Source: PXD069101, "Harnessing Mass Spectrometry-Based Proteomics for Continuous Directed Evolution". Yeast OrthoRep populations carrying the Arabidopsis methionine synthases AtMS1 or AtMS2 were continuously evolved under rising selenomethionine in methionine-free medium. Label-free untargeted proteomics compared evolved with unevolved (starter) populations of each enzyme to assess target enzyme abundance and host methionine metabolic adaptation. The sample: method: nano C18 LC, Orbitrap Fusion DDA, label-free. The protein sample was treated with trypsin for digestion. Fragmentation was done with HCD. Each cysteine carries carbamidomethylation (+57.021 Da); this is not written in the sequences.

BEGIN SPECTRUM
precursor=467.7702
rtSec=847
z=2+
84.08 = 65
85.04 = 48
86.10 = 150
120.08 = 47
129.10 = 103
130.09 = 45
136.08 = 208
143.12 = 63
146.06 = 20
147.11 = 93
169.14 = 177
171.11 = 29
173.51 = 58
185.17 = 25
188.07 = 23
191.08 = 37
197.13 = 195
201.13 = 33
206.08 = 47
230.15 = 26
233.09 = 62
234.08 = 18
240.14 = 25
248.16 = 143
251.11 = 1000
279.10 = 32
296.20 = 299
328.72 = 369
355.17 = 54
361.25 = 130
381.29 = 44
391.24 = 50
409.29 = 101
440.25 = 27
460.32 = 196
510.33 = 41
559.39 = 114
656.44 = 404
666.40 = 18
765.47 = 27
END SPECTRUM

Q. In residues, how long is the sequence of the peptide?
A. Number of residues: 8.

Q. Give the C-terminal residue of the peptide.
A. The residue is lysine (K).

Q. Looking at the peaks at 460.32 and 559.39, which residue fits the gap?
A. Between the peaks lies a gap of 99.07, matching valine (V), for which the residue mass is 99.07.

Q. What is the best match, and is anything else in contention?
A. DYPVVITK (very strong, 99%)

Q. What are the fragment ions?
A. 251.11 is a2 | 656.44 is y6 | 328.72 is y6 2+ | 296.20 is int PVV | 136.08 is imm(Y) | 460.32 is y4 | 197.13 is int PV | 169.14 is int PV-CO | 86.10 is imm(L/I) | 248.16 is y2 | 361.25 is y3 | 559.39 is y5 | 129.10 is y1-H2O | 409.29 is int PVVI | 147.11 is y1 | 84.08 is imm(K-NH3) | 130.09 is y1-NH3 | 510.33 is int PVVIT | 279.10 is b2 | 230.15 is y2-H2O